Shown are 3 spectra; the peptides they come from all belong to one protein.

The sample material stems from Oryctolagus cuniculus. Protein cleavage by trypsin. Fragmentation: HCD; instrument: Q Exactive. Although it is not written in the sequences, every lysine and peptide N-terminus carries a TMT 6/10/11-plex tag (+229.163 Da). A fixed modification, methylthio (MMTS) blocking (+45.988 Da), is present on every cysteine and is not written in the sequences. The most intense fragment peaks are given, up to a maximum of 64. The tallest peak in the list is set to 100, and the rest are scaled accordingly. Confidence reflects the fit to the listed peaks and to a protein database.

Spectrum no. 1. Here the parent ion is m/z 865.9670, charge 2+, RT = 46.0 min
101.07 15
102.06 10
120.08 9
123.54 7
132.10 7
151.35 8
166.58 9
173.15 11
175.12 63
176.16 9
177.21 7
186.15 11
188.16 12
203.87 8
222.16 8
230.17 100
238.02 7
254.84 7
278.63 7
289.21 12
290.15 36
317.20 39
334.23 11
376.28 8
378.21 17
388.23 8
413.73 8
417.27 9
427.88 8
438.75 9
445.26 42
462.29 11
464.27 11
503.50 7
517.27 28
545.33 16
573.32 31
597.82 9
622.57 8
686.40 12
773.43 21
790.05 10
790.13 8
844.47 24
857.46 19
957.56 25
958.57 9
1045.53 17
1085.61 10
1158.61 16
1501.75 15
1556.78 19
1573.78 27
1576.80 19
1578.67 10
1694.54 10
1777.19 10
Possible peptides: {"SQQLSALQEENVR": 0.99}
Assignments:
y1 175.12
y3 388.23
y4 517.27
y9 1045.53
y10 1158.61
b1 317.20
b2 445.26
b3 573.32
b4 686.40
b5 773.43
b6 844.47
b7 957.56
b8 1085.61
a1 289.21
a2 417.27
a3 545.33
prec-NH3(2+) 857.46
immonium Q 101.07
immonium E 102.06
whole tag 230.17

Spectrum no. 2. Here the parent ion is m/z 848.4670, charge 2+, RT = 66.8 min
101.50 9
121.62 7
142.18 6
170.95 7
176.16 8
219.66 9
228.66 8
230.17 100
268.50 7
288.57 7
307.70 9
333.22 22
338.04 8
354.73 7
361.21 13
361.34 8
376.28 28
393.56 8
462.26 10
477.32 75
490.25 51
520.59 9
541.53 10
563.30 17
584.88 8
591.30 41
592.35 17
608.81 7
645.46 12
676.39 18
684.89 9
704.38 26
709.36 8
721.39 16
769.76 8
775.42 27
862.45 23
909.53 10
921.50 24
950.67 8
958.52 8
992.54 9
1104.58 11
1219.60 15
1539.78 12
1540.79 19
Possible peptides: {"METLASLEDTK": 0.99}
Assignments:
y1 376.28
y2 477.32
y3 592.35
y4 721.39
y6 921.50
y7 992.54
b1 361.21
b2 490.25
b3 591.30
b4 704.38
b5 775.42
b6 862.45
b8 1104.58
b9 1219.60
a1 333.22
a2 462.26
a3 563.30
a4 676.39
whole tag 230.17

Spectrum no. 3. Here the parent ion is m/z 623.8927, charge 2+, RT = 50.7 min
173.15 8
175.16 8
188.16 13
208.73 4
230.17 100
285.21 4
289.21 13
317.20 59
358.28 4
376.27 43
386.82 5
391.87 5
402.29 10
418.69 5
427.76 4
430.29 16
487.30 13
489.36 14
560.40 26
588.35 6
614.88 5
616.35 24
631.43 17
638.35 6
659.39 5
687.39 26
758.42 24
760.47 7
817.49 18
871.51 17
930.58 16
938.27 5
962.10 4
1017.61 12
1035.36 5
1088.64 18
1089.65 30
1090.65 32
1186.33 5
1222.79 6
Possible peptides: {"SIGEAALK": 0.99}
Assignments:
y1 376.27
y2 489.36
y3 560.40
y4 631.43
y5 760.47
y6 817.49
y7 930.58
b1 317.20
b2 430.29
b3 487.30
b4 616.35
b5 687.39
b6 758.42
b7 871.51
a1 289.21
a2 402.29
a4 588.35
a5 659.39
prec-H2O(2+) 614.88
whole tag 230.17

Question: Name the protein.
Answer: CAP-Gly domain containing linker protein 1 (CLIP1, A0A5F9CSU4).

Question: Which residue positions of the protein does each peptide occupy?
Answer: SIGEAALK (974-981), METLASLEDTK (1099-1109), SQQLSALQEENVR (1196-1208).

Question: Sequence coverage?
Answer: 32 of the 1465 residues, or 2%.